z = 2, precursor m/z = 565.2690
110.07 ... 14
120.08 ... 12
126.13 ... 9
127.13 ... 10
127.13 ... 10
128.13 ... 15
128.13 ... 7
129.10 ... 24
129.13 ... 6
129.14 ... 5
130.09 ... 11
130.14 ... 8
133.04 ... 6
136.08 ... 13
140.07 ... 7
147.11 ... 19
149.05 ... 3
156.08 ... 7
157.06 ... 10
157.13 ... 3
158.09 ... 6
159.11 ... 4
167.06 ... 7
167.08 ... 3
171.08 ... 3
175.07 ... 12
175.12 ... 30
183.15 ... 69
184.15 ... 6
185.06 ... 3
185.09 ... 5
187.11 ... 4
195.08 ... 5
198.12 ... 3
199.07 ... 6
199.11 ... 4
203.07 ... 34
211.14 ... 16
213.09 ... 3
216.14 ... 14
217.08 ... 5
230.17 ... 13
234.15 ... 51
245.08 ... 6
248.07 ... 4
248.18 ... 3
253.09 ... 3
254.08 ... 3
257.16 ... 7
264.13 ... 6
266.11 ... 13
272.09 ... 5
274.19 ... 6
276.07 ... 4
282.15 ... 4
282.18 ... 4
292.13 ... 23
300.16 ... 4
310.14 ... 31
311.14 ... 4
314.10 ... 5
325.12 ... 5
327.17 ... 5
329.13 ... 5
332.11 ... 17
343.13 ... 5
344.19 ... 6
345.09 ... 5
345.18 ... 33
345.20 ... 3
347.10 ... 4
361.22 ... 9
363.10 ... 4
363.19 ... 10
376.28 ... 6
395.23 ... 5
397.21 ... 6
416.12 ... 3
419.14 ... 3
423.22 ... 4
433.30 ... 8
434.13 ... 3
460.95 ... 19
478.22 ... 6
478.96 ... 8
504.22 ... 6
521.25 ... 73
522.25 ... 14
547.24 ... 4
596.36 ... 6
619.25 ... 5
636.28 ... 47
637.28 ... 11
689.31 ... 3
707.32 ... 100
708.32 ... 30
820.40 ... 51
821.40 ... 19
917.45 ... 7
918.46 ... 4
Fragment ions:
147.11: y1
310.14: y2
423.22: y3
376.28: b3
636.28: b5
707.32: b6
820.40: b7
129.10: y1-H2O
292.13: y2-H2O
619.25: b5-NH3
689.31: b6-H2O
136.08: imm(Y)
637.28: b5 13C
708.32: b6 13C
821.40: b7 13C
Leading candidate: Q[+0.9840]MDM[+15.9949]LALYK [40%]; alternatively KTVYDEMDK with an M+1 precursor [20%]
Precursor neutral mass: 1128.523 Da

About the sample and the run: Taxon: Mus musculus. Recorded for this sample: strain: C57BL/6J; material: pancreatic islets. Fragment m/z values are accurate only to about 0.5.